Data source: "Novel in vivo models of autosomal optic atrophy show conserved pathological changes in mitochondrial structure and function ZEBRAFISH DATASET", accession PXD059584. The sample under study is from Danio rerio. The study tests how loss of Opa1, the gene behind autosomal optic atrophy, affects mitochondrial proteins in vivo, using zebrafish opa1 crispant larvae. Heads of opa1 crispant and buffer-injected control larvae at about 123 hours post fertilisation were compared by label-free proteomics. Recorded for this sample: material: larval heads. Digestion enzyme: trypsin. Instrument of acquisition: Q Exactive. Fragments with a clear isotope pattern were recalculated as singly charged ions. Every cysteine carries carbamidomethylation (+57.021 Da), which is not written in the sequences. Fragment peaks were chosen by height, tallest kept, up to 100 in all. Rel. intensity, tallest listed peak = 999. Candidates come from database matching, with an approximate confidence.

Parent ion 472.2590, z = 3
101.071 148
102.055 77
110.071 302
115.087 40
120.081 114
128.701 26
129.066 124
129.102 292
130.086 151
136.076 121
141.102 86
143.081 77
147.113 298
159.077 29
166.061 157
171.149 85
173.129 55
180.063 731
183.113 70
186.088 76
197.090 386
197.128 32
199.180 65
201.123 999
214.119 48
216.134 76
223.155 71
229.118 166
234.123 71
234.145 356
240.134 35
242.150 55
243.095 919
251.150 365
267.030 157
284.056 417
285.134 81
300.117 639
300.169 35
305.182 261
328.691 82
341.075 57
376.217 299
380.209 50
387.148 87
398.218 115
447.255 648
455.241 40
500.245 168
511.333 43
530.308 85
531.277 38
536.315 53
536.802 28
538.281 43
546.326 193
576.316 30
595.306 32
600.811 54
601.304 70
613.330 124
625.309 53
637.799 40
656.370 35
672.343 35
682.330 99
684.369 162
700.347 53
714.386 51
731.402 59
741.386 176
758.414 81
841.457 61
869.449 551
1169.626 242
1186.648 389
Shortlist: {"DLDRIAGQVAAASK": "high"}
Modified residues: none
Chemical formula: C59H103N19O21
Monoisotopic mass: 1413.7576 Da
Precursor mass error: -1.7 ppm
Backbone bonds with an ion: 12 of 13
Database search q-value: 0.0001
Observed mass: 1413.755 Da
Residues the ladder does not order: D1-L2
Peak annotations: 147.113 (y1 +K), 234.145 (y2 +S), 305.182 (y3 +A), 376.217 (y4 +A), 447.255 (y5 +A), 546.326 (y6 +V), 731.402 (y8 +GQ), 536.315 (y11 2+ +RIA), 1186.648 (y12 +D), 229.118 (b2 +DL), 500.245 (b4 +DR), 613.330 (b5 +I), 684.369 (b6 +A), 741.386 (b7 +G), 869.449 (b8 +Q), 129.102 (y1-H2O), 130.086 (y1-NH3), 216.134 (y2-H2O), 656.370 (y7-H2O), 328.691 (y7-H2O 2+), 714.386 (y8-NH3), 1169.626 (y12-NH3), 201.123 (a2), 115.087 (int(AA-CO)), 129.066 (int(AG)), 143.081 (int(AA)), 159.077 (int(AS)), 186.088 (int(GQ)), 214.119 (int(AAA)), 242.150 (int(IAG)), 101.071 (Imm-Q)